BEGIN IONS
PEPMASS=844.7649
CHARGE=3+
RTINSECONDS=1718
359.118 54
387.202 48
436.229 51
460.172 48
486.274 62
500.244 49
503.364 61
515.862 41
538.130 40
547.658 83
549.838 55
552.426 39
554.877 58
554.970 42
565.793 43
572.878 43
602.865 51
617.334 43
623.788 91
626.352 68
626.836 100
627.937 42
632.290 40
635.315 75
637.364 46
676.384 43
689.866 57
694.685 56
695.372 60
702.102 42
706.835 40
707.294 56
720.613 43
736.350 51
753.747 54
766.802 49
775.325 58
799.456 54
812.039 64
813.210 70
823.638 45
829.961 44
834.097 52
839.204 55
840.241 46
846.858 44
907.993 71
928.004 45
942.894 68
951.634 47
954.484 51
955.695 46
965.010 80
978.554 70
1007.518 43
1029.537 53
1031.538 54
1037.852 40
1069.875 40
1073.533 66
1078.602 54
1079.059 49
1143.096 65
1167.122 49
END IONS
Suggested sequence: AMLAVGAKPLESTPPTHLNQVEND (fairly confident)
Mods: none
Chemical formula: C109H178N30O37S
Calculated monoisotopic mass: 2531.2690 Da
Error: +1.5 ppm
Bond coverage: 7 of 23
Source protein: Inter-alpha-trypsin inhibitor heavy chain H2 (Itih2, Q61703)
Protein positions: 679-702
Marked peaks: 626.84 b13-NH3++, 623.79 y11-NH3++, 965.01 b19++, 907.99 b18++, 626.35 b13-H2O++, 1073.53 y20++, 1143.10 b22++, 486.27 b5, 359.12 y3-H2O, 1078.60 b21++, 387.20 b4, 632.29 y11++

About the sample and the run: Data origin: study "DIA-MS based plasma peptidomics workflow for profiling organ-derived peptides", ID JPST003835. The sample under study is from Mus musculus. Recorded for this sample: material: plasma; extract: endogenous peptide extract. Data were acquired on peptides that had not been treated with a protease. The spectra were recorded on timsTOF HT.